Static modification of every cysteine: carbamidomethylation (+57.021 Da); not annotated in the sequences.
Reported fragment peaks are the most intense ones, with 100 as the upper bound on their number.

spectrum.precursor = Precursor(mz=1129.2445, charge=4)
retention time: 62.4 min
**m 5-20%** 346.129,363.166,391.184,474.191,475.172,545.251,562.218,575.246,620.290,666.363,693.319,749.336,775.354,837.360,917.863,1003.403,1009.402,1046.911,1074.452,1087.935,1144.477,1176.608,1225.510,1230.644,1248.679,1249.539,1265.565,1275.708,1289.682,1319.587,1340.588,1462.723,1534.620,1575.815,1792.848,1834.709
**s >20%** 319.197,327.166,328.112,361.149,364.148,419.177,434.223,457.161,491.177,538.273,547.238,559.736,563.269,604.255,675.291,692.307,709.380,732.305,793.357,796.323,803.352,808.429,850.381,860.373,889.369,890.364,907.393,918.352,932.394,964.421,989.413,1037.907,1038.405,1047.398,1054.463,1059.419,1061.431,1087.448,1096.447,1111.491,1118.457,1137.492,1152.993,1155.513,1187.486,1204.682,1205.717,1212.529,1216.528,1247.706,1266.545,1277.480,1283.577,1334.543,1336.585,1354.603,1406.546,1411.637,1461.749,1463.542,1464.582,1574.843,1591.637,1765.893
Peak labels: nothing assigned
Possible peptides: none found

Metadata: Proteolytic enzyme: trypsin. Precursor fragmentation: HCD.